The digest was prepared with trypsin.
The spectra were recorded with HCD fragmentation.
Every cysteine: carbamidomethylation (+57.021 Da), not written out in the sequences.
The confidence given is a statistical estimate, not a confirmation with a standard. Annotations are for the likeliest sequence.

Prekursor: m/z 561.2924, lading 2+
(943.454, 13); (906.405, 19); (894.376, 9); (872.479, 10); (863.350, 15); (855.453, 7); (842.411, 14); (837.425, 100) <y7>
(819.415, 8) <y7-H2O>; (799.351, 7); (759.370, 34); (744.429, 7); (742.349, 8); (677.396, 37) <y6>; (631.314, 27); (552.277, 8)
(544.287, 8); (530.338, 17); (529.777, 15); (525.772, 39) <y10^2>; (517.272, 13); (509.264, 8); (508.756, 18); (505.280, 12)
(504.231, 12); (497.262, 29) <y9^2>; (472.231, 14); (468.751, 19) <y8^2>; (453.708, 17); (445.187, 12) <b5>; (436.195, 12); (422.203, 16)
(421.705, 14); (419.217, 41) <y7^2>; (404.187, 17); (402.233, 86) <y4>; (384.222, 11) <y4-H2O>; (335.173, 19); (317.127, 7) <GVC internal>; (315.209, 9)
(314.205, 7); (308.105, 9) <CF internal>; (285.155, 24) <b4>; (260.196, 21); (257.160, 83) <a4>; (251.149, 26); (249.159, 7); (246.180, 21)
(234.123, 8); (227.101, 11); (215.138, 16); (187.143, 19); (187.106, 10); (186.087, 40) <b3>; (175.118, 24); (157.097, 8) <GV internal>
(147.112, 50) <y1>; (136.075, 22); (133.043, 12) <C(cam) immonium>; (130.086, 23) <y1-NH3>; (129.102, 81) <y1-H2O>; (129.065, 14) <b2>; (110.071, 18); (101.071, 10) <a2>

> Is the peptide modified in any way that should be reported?
No, there is none to report.

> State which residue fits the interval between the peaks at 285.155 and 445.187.
Peak-to-peak difference 160.032; matches cysteine (C) with carbamidomethylation, residue mass 160.031.

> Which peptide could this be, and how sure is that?
AGGVCFKPGTK (near certain)

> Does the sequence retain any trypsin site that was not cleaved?
No site was missed.

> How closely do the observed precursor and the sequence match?
The error is +0.3 ppm, given a calculated m/z of 561.2922.

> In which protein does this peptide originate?
Beta-1,4-mannosyl-glycoprotein 4-beta-N-acetylglucosaminyltransferase (MGAT3, Q09327), residues 113 to 123.